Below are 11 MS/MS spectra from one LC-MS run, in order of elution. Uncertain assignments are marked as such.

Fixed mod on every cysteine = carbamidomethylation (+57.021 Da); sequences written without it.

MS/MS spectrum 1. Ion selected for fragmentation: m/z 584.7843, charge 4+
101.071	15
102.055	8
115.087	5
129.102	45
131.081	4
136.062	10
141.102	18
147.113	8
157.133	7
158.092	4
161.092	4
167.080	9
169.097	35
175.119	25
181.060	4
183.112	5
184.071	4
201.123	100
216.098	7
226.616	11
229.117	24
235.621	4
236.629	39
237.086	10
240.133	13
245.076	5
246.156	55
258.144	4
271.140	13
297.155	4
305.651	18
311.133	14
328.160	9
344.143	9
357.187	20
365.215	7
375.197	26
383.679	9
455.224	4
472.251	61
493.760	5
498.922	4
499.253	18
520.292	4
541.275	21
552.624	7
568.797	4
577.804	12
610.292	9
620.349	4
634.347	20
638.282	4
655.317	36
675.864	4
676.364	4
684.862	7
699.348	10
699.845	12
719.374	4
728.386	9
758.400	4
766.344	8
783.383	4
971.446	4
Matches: unidentified
Measured neutral mass: 2335.108 Da

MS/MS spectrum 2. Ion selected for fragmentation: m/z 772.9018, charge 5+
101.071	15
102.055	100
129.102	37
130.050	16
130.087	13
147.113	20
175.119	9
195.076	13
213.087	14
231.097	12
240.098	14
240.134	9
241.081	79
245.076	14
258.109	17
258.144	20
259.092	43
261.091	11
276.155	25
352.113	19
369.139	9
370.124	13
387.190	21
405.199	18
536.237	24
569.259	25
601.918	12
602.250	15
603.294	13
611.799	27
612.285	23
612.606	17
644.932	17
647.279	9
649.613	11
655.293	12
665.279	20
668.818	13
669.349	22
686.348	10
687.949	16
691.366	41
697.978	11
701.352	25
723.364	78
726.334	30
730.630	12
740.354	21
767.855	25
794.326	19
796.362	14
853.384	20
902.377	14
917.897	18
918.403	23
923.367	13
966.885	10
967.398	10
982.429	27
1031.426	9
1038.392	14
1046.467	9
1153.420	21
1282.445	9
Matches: {"RLEGTEHRQDNDT[Phospho]GNEEQEEEEDDEEEMEEK at M+2": 0.99}
Modifications: phosphorylation on T13
Calculated monoisotopic mass: 3857.4603 Da
Matched intensity: 70%
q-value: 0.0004
Measured neutral mass: 3859.473 Da (M+2 peak)
Fragment ions:
mz,ion
102.06,imm(E)
241.08,internal-EE-H2O
259.09,internal-EE
129.10,y_1-H2O+
726.33,b_12++
982.43,b_17-H3PO4++
611.80,b_10++
276.16,y_2+
767.86,b_13-H3PO4++
536.24,y_4+
918.40,b_16-H3PO4++ isotope
387.19,y_3-H2O+
1153.42,y_9+
853.38,b_15-H3PO4++
147.11,y_1+
258.14,y_2-H2O+
665.28,y_5+
794.33,y_6+
405.20,y_3+
917.90,b_16-H3PO4++
258.11,internal-EQ
644.93,b_16+++
687.95,b_17+++
101.07,imm(Q)
602.25,b_15+++ isotope
1038.39,y_8+
240.10,internal-EQ-H2O
796.36,b_14-H3PO4++
245.08,internal-ED
213.09,internal-TE-H2O
902.38,b_15++
603.29,b_10-NH3++
923.37,y_7+
130.09,y_1-NH3+
668.82,b_11++
730.63,b_18+++
231.10,internal-TE
601.92,b_15+++
261.09,internal-EM
966.89,b_16++
686.35,b_6+
1046.47,b_18-H3PO4++
1031.43,b_17++
647.28,y_5-H2O+

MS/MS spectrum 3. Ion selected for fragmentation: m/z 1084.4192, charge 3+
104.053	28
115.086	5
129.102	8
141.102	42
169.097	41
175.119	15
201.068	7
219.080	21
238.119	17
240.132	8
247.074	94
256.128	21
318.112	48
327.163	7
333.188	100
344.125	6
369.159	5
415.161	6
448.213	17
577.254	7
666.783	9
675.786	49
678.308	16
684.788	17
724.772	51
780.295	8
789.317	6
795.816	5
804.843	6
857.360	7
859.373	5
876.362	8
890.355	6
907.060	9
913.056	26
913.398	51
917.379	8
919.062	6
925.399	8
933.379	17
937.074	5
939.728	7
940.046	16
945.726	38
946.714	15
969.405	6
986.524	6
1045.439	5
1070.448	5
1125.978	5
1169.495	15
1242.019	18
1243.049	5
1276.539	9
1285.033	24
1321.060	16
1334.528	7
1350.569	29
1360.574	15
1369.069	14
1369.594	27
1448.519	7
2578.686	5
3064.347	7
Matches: {"MDAPASGSACSGLNKQEPGGS[Phospho]HGS[Phospho]ETEDTGR at M+1": 0.85}
Modifications: phosphorylation on S21 and phosphorylation on S24
Calculated monoisotopic mass: 3249.2377 Da
Matched intensity: 44%
Measured neutral mass: 3250.236 Da (M+1 peak)
Fragment ions:
mz,ion
333.19,y_3+
247.07,b_2+
724.77,y_14-H3PO4++
318.11,b_3+
104.05,imm(M)
256.13,internal-PAS
219.08,a_2+
933.38,y_9-H3PO4+
448.21,y_4+
238.12,internal-PAS-H2O
678.31,y_6+
175.12,y_1+
917.38,y_17-H3PO4++
876.36,y_8-H3PO4+
240.13,internal-APA
577.25,y_5+
327.16,internal-APAS
415.16,b_4+
1070.45,y_10-H3PO4+

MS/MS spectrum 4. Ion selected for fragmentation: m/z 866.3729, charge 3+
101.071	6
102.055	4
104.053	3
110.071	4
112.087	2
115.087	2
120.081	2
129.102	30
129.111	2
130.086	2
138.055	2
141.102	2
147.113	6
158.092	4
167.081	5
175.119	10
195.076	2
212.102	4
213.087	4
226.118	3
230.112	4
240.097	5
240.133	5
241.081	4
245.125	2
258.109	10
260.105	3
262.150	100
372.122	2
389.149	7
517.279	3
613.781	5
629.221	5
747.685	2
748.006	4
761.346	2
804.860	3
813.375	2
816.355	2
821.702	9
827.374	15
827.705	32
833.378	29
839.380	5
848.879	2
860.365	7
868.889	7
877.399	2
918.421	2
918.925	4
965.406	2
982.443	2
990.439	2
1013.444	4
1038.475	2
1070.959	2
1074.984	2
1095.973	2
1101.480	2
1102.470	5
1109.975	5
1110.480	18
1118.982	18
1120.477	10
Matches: {"QEMQEVQSSRS[Phospho]GRGGNFGFGDSR at M+1": 0.30, "QEMQEVQSS[Phospho]RSGRGGNFGFGDSR at M+1": 0.30, "QEMQEVQS[Phospho]SRSGRGGNFGFGDSR at M+1": 0.25}
Localization is not certain.
Measured neutral mass: 2596.097 Da (M+1 peak)
Fragment ions (top candidate):
mz,ion
262.15,y_2+
833.38,parent-H3PO4+++
1118.98,b_21-H3PO4++
258.11,b_2+
175.12,y_1+
389.15,b_3+
860.37,parent-NH3+++
101.07,a_1+
240.10,b_2-H2O+
629.22,b_5-NH3+
613.78,y_12++
102.06,imm(E)
158.09,y_1-NH3+
230.11,a_2+
241.08,b_2-NH3+
1013.44,y_10+
260.11,internal-MQ
104.05,imm(M)
813.38,y_16-H3PO4++
1095.97,y_20-NH3++
245.13,y_2-NH3+
372.12,b_3-NH3+
120.08,imm(F)
877.40,y_17-H3PO4++
112.09,imm(R-NH3)

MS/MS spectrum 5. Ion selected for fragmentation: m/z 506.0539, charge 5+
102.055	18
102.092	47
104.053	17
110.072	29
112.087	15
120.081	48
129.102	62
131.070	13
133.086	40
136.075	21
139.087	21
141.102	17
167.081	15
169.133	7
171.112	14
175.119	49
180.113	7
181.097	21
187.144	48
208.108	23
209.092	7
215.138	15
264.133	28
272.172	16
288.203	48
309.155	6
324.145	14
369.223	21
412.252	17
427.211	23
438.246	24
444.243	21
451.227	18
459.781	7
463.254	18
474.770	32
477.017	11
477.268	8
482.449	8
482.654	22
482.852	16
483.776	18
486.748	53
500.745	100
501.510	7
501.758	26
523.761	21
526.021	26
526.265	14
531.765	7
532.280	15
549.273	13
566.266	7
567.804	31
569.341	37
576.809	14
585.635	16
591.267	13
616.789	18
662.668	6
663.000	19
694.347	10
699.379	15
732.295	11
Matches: {"KAPSTSHSGFPPVAN[Deamidated]GPRS[Phospho]PPSLR at M+1": 0.75}
Measured neutral mass: 2525.233 Da (M+1 peak)
Fragment ions:
mz,ion
500.75,b_10++
175.12,y_1+
288.20,y_2+
120.08,imm(F)
569.34,y_5+
474.77,y_9-H3PO4++
567.80,y_11-H3PO4++
110.07,imm(H)
427.21,b_9++
523.76,y_9++
616.79,y_11++
112.09,imm(R-NH3)
532.28,y_10-H3PO4++
549.27,b_11++

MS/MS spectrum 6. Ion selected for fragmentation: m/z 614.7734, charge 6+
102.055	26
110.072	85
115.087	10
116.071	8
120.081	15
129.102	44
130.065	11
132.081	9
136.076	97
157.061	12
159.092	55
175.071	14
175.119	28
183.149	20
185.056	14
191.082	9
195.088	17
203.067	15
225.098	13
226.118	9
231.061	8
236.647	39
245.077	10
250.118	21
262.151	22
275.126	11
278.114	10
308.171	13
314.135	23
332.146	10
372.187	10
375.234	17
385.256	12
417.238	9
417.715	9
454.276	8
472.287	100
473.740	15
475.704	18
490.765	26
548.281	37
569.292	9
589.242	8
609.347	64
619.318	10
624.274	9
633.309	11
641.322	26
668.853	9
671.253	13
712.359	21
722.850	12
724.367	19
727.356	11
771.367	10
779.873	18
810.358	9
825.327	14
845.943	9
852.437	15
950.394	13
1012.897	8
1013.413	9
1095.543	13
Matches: {"IGHHSTSDDS[Phospho]SAYRSVDEVNYWDKQDHPISR at M+2": 0.40, "IGHHSTSDDSSAYRS[Phospho]VDEVNYWDKQDHPISR at M+2": 0.25, "IGHHSTSDDSS[Phospho]AYRSVDEVNYWDKQDHPISR at M+2": 0.25}
Localization is not certain.
Measured neutral mass: 3682.597 Da (M+2 peak)
Fragment ions (top candidate):
mz,ion
472.29,y_4+
136.08,imm(Y)
110.07,imm(H)
609.35,y_5+
159.09,imm(W)
236.65,y_4++
548.28,y_9++
175.12,y_1+
641.32,y_10++
490.77,y_8++
102.06,imm(E)
262.15,y_2+
250.12,internal-NY-CO
724.37,y_6+
779.87,y_12++
475.70,b_9++
195.09,internal-GH
375.23,y_3+
203.07,internal-SD
852.44,y_7+
185.06,internal-SD-H2O
175.07,internal-SD-CO
225.10,internal-HS
308.17,b_3+
950.39,b_9+
1095.54,y_9+
722.85,y_11++
633.31,b_6+
275.13,internal-HH
332.15,internal-GHH
372.19,internal-DKQ
245.08,internal-DE
771.37,y_12-NH3++
278.11,internal-NY
417.72,y_7-H2O++
231.06,internal-DD
1012.90,b_18++
589.24,b_12-H3PO4++
454.28,y_4-H2O+

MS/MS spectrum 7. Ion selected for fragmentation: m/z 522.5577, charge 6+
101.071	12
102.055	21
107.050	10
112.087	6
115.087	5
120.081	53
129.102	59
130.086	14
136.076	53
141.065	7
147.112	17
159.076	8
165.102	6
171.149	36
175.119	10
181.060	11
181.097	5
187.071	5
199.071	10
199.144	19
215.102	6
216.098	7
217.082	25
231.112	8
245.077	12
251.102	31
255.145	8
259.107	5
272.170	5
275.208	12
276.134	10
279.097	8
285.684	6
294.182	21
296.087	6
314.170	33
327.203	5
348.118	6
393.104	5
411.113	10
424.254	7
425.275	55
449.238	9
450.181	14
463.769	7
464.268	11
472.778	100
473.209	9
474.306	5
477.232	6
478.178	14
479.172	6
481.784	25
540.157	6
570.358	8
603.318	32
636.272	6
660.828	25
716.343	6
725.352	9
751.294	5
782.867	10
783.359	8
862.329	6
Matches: {"VVDYSQFQES[Phospho]DDADEDYGRDSGPPTKK at M+2": 0.50, "VVDYS[Phospho]QFQESDDADEDYGRDSGPPTKK at M+2": 0.35}
Localization is not certain.
Measured neutral mass: 3129.303 Da (M+2 peak)
Fragment ions (top candidate):
mz,ion
129.10,y_1-H2O+
136.08,imm(Y)
120.08,imm(F)
171.15,a_2+
314.17,b_3+
603.32,y_11++
660.83,y_12++
102.06,imm(E)
199.14,b_2+
147.11,y_1+
130.09,y_1-NH3+
275.21,y_2+
101.07,imm(Q)
782.87,y_14++
725.35,y_13++
449.24,a_4+
570.36,y_5+
424.25,internal-PPTK
112.09,imm(R-NH3)
716.34,y_13-H2O++
285.68,y_5++
477.23,b_4+
327.20,internal-PTK

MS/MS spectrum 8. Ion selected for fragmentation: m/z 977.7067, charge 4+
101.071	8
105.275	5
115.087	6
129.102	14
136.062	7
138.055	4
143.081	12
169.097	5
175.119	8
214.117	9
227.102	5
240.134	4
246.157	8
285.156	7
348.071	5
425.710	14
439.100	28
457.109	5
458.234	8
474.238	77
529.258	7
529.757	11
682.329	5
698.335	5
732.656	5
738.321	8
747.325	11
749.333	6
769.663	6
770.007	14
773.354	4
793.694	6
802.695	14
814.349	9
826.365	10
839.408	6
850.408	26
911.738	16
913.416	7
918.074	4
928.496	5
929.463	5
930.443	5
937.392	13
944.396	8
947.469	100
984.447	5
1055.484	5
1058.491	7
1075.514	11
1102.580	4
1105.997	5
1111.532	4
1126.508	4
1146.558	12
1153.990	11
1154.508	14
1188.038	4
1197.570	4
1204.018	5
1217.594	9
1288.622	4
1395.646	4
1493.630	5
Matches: {"SQS[Phospho]PLRGMPETTQPDKQCGQVAAAAAAQPPASHGPER at M+1": 0.60, "S[Phospho]QSPLRGMPETTQPDKQCGQVAAAAAAQPPASHGPER at M+1": 0.25}
Localization is not certain.
Measured neutral mass: 3906.798 Da (M+1 peak)
Fragment ions (top candidate):
mz,ion
947.47,y_9+
474.24,y_9++
850.41,y_8+
425.71,y_8++
802.70,b_21+++
937.39,b_8+
143.08,internal-AA
1146.56,y_11+
529.76,y_10-NH3++
747.33,b_13++
1153.99,b_20++
1075.51,y_10+
826.37,b_22+++
1217.59,y_12+
214.12,internal-AAA
458.23,y_4+
175.12,y_1+
738.32,b_13-H2O++
101.07,imm(Q)
1058.49,y_10-NH3+
285.16,internal-GQV
529.26,y_10-H2O++
769.66,b_20+++
839.41,b_8-H3PO4+
115.09,internal-AA-CO
749.33,b_6+
698.34,b_13-H3PO4++
930.44,y_9-NH3+
929.46,y_9-H2O+
169.10,internal-PA
227.10,internal-PE
682.33,y_6+
1493.63,b_13+
1288.62,y_13+
1395.65,b_13-H3PO4+

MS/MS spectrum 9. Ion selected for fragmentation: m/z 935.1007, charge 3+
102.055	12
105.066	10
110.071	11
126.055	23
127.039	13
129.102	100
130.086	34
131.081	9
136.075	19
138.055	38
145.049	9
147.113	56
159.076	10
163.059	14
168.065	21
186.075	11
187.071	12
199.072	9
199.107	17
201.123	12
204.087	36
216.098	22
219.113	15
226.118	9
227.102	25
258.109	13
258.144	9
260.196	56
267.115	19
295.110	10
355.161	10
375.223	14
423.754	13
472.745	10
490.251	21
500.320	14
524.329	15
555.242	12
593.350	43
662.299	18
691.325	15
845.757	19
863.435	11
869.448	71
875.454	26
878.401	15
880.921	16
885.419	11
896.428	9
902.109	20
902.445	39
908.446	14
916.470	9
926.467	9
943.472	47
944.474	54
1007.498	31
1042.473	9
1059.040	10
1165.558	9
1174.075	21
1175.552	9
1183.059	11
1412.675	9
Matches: {"VKRGT[Phospho]S[Phospho]PRPPEGGLGYSQLGDDDLK at M+1": 0.90}
Modifications: phosphorylation on T5 and phosphorylation on S6
Calculated monoisotopic mass: 2801.2787 Da
Matched intensity: 41%
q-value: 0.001
Measured neutral mass: 2802.280 Da (M+1 peak)
Fragment ions:
mz,ion
129.10,y_1-H2O+
147.11,y_1+
260.20,y_2+
944.47,b_8-H3PO4+
902.45,parent-H3PO4+++ isotope
130.09,y_1-NH3+
1007.50,y_19++
490.25,y_4+
902.11,parent-H3PO4+++
136.08,imm(Y)
662.30,y_6+
880.92,y_17++
524.33,b_5-H3PO4+
691.33,b_6-H3PO4+
375.22,y_3+
102.06,imm(E)
472.75,b_8-H3PO4++
1165.56,b_22-H3PO4++

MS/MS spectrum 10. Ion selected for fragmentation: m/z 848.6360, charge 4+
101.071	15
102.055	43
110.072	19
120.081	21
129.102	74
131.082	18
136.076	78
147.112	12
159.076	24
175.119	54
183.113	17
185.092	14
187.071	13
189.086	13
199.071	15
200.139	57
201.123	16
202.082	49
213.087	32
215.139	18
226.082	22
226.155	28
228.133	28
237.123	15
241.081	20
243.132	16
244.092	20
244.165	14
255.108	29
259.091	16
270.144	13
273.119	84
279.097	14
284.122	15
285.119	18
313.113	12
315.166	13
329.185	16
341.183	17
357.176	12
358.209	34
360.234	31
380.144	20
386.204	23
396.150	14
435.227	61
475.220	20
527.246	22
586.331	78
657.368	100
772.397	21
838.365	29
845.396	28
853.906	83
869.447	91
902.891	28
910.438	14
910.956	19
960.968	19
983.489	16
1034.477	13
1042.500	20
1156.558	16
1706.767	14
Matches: {"ASNLENSTYDLYTIPKDADS[Phospho]QNPDAPEGKR at M+2": 0.90, "ASNLEN[Deamidated]STYDLYTIPKDADS[Phospho]QNPDAPEGKR at M+1": 0.10}
Deamidation and a 13C precursor both add about 1 Da.
Modifications: phosphorylation on S20
Calculated monoisotopic mass: 3388.5096 Da
Matched intensity: 77%
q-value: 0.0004
Measured neutral mass: 3390.515 Da (M+2 peak)
Fragment ions (top candidate):
mz,ion
657.37,y_6+
869.45,y_8+
273.12,b_3+
853.91,y_16-H3PO4++
136.08,imm(Y)
586.33,y_5+
435.23,y_8++
200.14,internal-NL-CO
175.12,y_1+
202.08,internal-SN
102.06,imm(E)
358.21,a_4+
213.09,internal-PD
360.23,y_3+
255.11,b_3-H2O+
226.16,internal-PK
902.89,y_16++
228.13,internal-NL
159.08,b_2+
386.20,b_4+
527.25,internal-PKDAD
226.08,internal-EN-H2O
772.40,y_7+
1042.50,y_19-H3PO4++
380.14,internal-TYD
244.09,internal-EN
960.97,y_18-H3PO4++
215.14,internal-TI
131.08,a_2+
341.18,internal-PKD
243.13,internal-LE
329.19,y_6++
983.49,y_9+
1156.56,y_21-H3PO4++
284.12,internal-PDA
101.07,imm(Q)
185.09,internal-PD-CO
910.44,y_17-H3PO4++
279.10,internal-YD
315.17,internal-SNL
189.09,internal-ST
187.07,internal-DA
357.18,internal-NLE

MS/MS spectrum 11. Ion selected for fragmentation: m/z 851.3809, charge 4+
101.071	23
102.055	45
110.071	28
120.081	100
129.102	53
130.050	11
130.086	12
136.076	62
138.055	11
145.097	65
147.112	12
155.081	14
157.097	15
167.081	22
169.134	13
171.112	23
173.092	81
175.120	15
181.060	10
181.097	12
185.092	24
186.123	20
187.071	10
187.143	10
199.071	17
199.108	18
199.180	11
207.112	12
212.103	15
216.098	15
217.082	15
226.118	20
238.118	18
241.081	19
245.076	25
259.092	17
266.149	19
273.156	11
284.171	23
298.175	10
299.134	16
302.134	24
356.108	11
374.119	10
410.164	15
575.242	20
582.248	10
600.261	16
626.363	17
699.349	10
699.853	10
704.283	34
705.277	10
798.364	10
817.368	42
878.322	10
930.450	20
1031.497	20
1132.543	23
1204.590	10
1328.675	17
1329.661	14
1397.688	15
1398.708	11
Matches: {"TAESQT[Phospho]PTPSATSFFSGKS[Phospho]PVTTLLECMHK at M+2": 0.55, "TAES[Phospho]QTPTPSATSFFSGKS[Phospho]PVTTLLECMHK at M+2": 0.15, "TAESQTPT[Phospho]PSATSFFSGKS[Phospho]PVTTLLECMHK at M+2": 0.10}
Localization is not certain.
Measured neutral mass: 3401.494 Da (M+2 peak)
Fragment ions (top candidate):
mz,ion
120.08,imm(F)
173.09,b_2+
145.10,a_2+
129.10,y_1-H2O+
102.06,imm(E)
817.37,y_6+
704.28,y_5+
110.07,imm(H)
185.09,internal-PS
302.13,b_3+
284.17,y_2+
171.11,internal-PT-CO
101.07,imm(Q)
1132.54,y_9+
167.08,internal-PS-H2O
930.45,y_7+
1031.50,y_8+
186.12,internal-GK
575.24,y_4+
199.11,internal-PT
199.07,internal-ES-H2O
1328.68,y_11+
600.26,b_6-H3PO4+
216.10,internal-SQ
1397.69,y_12-H3PO4+
157.10,internal-PS-CO
217.08,internal-ES
155.08,b_2-H2O+
181.10,internal-PT-H2O
147.11,y_1+
130.09,y_1-NH3+
273.16,internal-SGK
699.85,y_12-H3PO4++ isotope
878.32,b_8-H2O+
798.36,b_8-H3PO4+
699.35,y_12-H3PO4++
298.18,internal-PVT

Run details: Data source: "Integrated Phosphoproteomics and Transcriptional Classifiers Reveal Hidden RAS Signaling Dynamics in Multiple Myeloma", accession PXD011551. The biological source of the sample is Homo sapiens. Phosphoproteomics of human multiple myeloma cell lines to study RAS-related signaling. Here two lines, MM.1S and AMO-1, are profiled in three biological replicates each, label-free. Protein cleavage by trypsin. How were the spectra acquired? On Q Exactive Plus, using HCD.